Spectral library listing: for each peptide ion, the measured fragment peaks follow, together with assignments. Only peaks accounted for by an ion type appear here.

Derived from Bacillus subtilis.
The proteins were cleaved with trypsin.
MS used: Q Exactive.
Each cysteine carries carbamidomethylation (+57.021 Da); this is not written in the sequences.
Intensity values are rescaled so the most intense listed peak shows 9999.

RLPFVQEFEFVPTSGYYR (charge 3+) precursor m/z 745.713
102.055 Th / 625 "imm(E)"
120.081 Th / 6498 "imm(F)"
136.075 Th / 309 "imm(Y)"
171.111 Th / 526 "PT-CO internal"
175.118 Th / 290 "y1"
199.107 Th / 277 "PT internal"
258.108 Th / 195 "QE internal"
270.191 Th / 261 "b2"
277.117 Th / 690 "EF internal"
422.198 Th / 2092 "y7++"
435.747 Th / 629 "b7++"
509.280 Th / 543 "b8++"
514.310 Th / 297 "b4"
558.264 Th / 229 "y4"
573.794 Th / 957 "b9++"
613.371 Th / 660 "b5"
645.305 Th / 1001 "y5"
741.442 Th / 182 "b6"
825.383 Th / 251 "y7-H2O"
826.374 Th / 550 "y7-NH3"
843.400 Th / 9999 "y7"
870.469 Th / 1681 "b7"
942.443 Th / 813 "y8"
1017.544 Th / 530 "b8"
1089.534 Th / 792 "y9"
1146.582 Th / 2800 "b9"
1265.665 Th / 209 "a10"
1293.645 Th / 1819 "b10"
1392.720 Th / 721 "b11"
Estimated confidence: 99%